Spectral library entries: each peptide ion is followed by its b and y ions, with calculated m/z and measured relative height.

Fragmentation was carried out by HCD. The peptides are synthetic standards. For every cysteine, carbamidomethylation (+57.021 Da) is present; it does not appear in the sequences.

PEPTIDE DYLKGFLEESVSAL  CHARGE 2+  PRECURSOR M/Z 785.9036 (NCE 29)
132.102 / 60.9% y1
203.139 / 100.0% y2
279.098 / 86.9% b2
290.171 / 74.8% y3
389.239 / 11.4% y4
392.182 / 44.9% b3
419.229 / 5.3% b7++
476.271 / 8.6% y5
483.750 / 30.6% b8++
520.277 / 14.1% b4
548.271 / 55.4% b9++
577.298 / 10.4% b5
591.787 / 49.4% b10++
605.314 / 9.2% y6
641.322 / 4.4% b11++
684.838 / 35.4% b12++
720.356 / 6.5% b13++
724.366 / 47.3% b6
728.390 / 4.2% y13++
734.357 / 7.2% y7
837.451 / 76.8% b7
966.493 / 78.9% b8
1095.536 / 78.0% b9
1179.626 / 9.7% y11
1182.568 / 64.6% b10
1281.636 / 22.9% b11
1368.668 / 8.1% b12
1439.705 / 3.4% b13

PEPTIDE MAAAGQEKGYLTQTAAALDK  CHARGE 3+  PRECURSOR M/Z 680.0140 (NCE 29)
147.113 / 7.0% y1
203.085 / 45.2% b2
262.140 / 11.8% y2
274.122 / 41.0% b3
345.159 / 8.2% b4
375.224 / 10.3% y3
402.181 / 1.2% b5
446.261 / 11.6% y4
459.748 / 3.0% y9++
504.234 / 1.9% b10++
517.298 / 15.9% y5
530.239 / 2.2% b6
560.776 / 1.5% b11++
588.335 / 19.5% y6
611.300 / 3.3% b12++
659.282 / 3.3% b7
675.330 / 1.8% b13++
689.383 / 37.9% y7
690.380 / 15.9% y13++
754.901 / 5.8% y14++
787.377 / 1.7% b8
817.441 / 20.7% y8
818.931 / 3.3% y15++
844.398 / 5.5% b9
847.441 / 42.4% y16++
882.960 / 34.9% y17++
918.479 / 100.0% y18++
918.489 / 100.0% y9
953.997 / 36.5% y19++
1007.461 / 13.6% b10
1031.573 / 8.4% y10
1120.546 / 8.1% b11
1194.636 / 2.8% y11
1221.593 / 2.0% b12
1251.658 / 14.2% y12
1379.753 / 2.7% y13
1508.796 / 1.9% y14

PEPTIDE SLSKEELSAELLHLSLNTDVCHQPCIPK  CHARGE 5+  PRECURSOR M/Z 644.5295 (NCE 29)
147.113 / 17.5% y1
201.123 / 66.9% b2
244.166 / 100.0% y2
337.671 / 8.9% b6++
357.250 / 4.2% y3
394.213 / 4.7% b7++
416.250 / 3.2% b4
437.729 / 5.4% b8++
440.229 / 10.9% y7++
517.280 / 3.0% y4
520.244 / 10.6% y8++
545.293 / 7.5% b5
569.778 / 24.7% y9++
614.333 / 36.8% y5
627.292 / 16.4% y10++
640.314 / 39.2% y16+++
674.336 / 77.9% b6
677.816 / 10.0% y11++
678.008 / 12.3% y17+++
694.364 / 9.2% b19+++
715.703 / 17.6% y18+++
719.383 / 5.1% b13++
727.386 / 4.3% b20+++
734.837 / 13.1% y12++
742.392 / 11.9% y6
758.717 / 32.5% y19+++
782.396 / 44.9% y20+++
787.420 / 23.4% b7
791.379 / 11.0% y13++
811.407 / 61.7% y21+++
819.441 / 8.9% b15++
834.895 / 30.7% y14++
849.102 / 9.0% y22+++
874.452 / 11.3% b8
879.451 / 14.2% y7
891.437 / 23.2% y15++
892.116 / 6.7% y23+++
935.130 / 11.8% y24+++
959.967 / 20.4% y16++
1016.509 / 7.8% y17++
1039.481 / 7.5% y8

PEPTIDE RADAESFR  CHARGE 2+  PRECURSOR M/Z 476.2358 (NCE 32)
175.119 / 100.0% y1
343.172 / 45.7% b3
409.219 / 31.1% y3
543.252 / 24.1% b5
609.299 / 50.9% y5
630.284 / 26.6% b6
724.326 / 14.9% y6
777.353 / 23.6% b7
795.363 / 41.3% y7

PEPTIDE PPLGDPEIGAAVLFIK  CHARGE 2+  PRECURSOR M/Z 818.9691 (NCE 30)
147.113 / 27.5% y1
260.197 / 28.9% y2
308.197 / 9.5% b3
407.265 / 29.5% y3
480.245 / 100.0% b5
520.349 / 15.5% y4
579.350 / 4.9% y11++
619.418 / 5.7% y5
706.341 / 5.6% b7
770.443 / 24.7% y15++
876.446 / 7.4% b9
947.483 / 6.0% b10
1018.520 / 37.2% b11
1117.589 / 34.4% b12
1157.693 / 56.3% y11
1230.673 / 21.5% b13
1329.741 / 7.5% y13
1377.741 / 18.8% b14
1442.825 / 4.5% y14
1490.825 / 5.3% b15

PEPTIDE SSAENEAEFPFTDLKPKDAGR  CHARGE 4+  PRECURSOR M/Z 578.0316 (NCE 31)
175.071 / 6.0% b2
175.119 / 3.3% y1
232.140 / 0.9% y2
303.178 / 9.2% y3
322.180 / 3.5% y6++
375.151 / 2.6% b4
386.227 / 1.4% y7++
418.204 / 1.7% y4
442.769 / 9.4% y8++
448.914 / 44.1% y12+++
489.194 / 2.8% b5
497.937 / 8.8% y13+++
500.283 / 3.5% y9++
546.299 / 4.5% y5
550.807 / 24.2% y10++
618.237 / 6.8% b6
624.341 / 26.0% y11++
643.352 / 21.9% y6
672.867 / 100.0% y12++
689.274 / 4.0% b7
746.401 / 19.9% y13++
771.447 / 5.2% y7
810.923 / 9.1% y14++
846.441 / 7.1% y15++
884.531 / 3.2% y8
910.963 / 2.0% y16++
1100.606 / 2.7% y10

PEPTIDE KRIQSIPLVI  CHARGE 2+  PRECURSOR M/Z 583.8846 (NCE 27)
132.102 / 9.3% y1
231.170 / 36.1% y2
285.203 / 0.6% b2
344.254 / 1.1% y3
363.735 / 7.1% b6++
412.261 / 28.4% b7++
441.307 / 37.8% y4
468.803 / 73.9% b8++
518.337 / 100.0% b9++
526.346 / 4.1% b4
554.391 / 1.3% y5
613.378 / 2.8% b5
726.462 / 80.8% b6
823.515 / 5.1% b7
936.599 / 69.1% b8
1035.667 / 17.5% b9
1038.667 / 0.6% y9

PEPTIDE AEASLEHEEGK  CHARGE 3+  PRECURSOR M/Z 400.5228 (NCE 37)
147.113 / 57.6% y1
201.087 / 85.6% b2
204.134 / 100.0% y2
300.143 / 27.5% y5++
333.177 / 26.7% y3
421.206 / 16.2% y7++
462.219 / 47.9% y4
464.722 / 23.0% y8++
599.278 / 99.0% y5
728.321 / 50.1% y6
841.405 / 32.7% y7

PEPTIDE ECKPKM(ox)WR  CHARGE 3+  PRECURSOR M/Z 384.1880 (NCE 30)
175.119 / 100.0% y1
361.198 / 38.5% y2
367.194 / 38.4% y5++
431.242 / 10.2% y6++
508.234 / 14.6% y3
511.257 / 10.0% y7++
636.329 / 12.7% y4
733.381 / 14.4% y5